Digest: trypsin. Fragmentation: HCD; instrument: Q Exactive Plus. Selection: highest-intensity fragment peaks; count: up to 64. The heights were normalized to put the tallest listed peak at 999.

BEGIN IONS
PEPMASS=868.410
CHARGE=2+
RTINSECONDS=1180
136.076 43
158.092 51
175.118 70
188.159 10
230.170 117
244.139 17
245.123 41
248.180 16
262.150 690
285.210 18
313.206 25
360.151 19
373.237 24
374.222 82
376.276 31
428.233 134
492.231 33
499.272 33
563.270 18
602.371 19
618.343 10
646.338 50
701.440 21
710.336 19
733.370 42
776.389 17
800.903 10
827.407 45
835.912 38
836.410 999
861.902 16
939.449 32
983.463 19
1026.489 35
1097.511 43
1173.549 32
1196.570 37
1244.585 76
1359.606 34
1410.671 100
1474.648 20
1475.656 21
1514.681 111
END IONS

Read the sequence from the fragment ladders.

The precursor sits at m/z 868.410 with charge 2+, so the neutral mass is 1734.805 Da.

Beginning at water plus a proton (19.018), read the y ions from the C-terminus:
y1 175.118: +156.100 = R
y2 262.150: +87.032 = S
y ion 776.389: +514.239 = a gap, left open
y ion 939.449: +163.060 = Y
y ion 1026.489: +87.040 = S
y ion 1173.549: +147.060 = F
y ion 1244.585: +71.036 = A
y ion 1359.606: +115.021 = D
Difference between MH+ and the last y ion: 376.21 = M(+15.99) with the terminal +229.16

b series | from N-terminus | start H+ (1.007):
b2 492.231: +491.224 = possibly D + M(+15.99), after taking off the terminal +229.16 (order not shown)
b3 563.270: +71.039 = A
b4 710.336: +147.066 = F

Sequence with mass gaps: [TMT6plex]-M[Oxidation]DAFSY(514.239 Da)SR.

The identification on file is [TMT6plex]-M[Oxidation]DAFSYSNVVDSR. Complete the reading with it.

514.239 = SNVVD (calculated 514.239)
Calculated mass 1734.809 Da; observed 1734.805 Da.

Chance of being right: 0.99
Interpreted peaks: 175.118 y1 +R, 262.150 y2 +S, 776.389 y7, 939.449 y8 +Y, 1026.489 y9 +S, 1173.549 y10 +F, 1244.585 y11 +A, 1359.606 y12 +D, 492.231 b2 +[TMT6plex]-M[Oxidation]D, 563.270 b3 +A, 710.336 b4 +F, 158.092 y1-17, 244.139 y2-18, 245.123 y2-17, 360.151 y3-17, 428.233 b2-64, 499.272 b3-64, 646.338 b4-64, 733.370 b5-64, 983.463 b7-64, 1097.511 b8-64, 1196.570 b9-64, 1410.671 b11-64, 836.410 prec-64(2+), 136.076 imm Y, 230.170 whole tag